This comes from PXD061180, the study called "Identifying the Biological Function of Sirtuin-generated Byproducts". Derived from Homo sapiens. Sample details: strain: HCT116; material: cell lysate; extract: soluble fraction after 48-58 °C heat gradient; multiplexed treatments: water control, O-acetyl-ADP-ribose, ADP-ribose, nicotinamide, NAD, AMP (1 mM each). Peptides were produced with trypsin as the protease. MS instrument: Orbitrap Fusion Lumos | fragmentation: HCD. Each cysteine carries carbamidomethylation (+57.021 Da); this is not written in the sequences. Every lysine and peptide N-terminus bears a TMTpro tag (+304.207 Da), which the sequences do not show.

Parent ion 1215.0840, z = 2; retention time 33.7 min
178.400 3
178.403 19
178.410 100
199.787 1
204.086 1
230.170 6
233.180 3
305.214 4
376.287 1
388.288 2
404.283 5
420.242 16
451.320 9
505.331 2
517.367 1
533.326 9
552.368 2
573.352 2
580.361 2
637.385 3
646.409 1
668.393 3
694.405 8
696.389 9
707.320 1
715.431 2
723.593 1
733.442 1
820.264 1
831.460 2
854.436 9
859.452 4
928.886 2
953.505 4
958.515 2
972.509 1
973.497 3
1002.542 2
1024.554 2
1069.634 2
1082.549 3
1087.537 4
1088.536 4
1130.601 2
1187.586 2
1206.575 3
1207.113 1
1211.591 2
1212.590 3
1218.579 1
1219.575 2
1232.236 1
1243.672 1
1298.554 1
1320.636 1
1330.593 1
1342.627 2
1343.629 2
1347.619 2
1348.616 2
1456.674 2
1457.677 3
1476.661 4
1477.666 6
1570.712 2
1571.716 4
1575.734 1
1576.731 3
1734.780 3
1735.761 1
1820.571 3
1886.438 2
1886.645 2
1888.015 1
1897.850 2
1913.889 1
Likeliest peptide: DIYYNNMEEVCGGEK
Confidence in the match: secure, 99%
Mods: only the fixed ones
Chemical formula: C92[13C]14H163N21[15N]4O35S2
Share of listed intensity explained: 42%
Bonds covered: 14 of 14
From protein: Atlastin-3 (ATL3, Q6DD88)
Taxon: Homo sapiens
Peak identities:
- 451.320: y(1)
- 580.361: y(2)
- 637.385: y(3)
- 694.405: y(4)
- 854.436: y(5)
- 953.505: y(6)
- 1082.549: y(7)
- 1211.591: y(8)
- 1342.627: y(9)
- 1456.674: y(10)
- 1570.712: y(11)
- 420.242: b(1)
- 533.326: b(2)
- 696.389: b(3)
- 859.452: b(4)
- 973.497: b(5)
- 1087.537: b(6)
- 1218.579: b(7)
- 1347.619: b(8)
- 1476.661: b(9)
- 1575.734: b(10)
- 1735.761: b(11)
- 1330.593: b(8)-17
- 505.331: a(2)
- 668.393: a(3)
- 831.460: a(4)
- 1206.575: p-17(2+)
- 305.214: intact tag
- 1088.536: b(6) M+1
- 1212.590: y(8) M+1
- 1219.575: b(7) M+1
- 1343.629: y(9) M+1
- 1348.616: b(8) M+1
- 1457.677: y(10) M+1
- 1477.666: b(9) M+1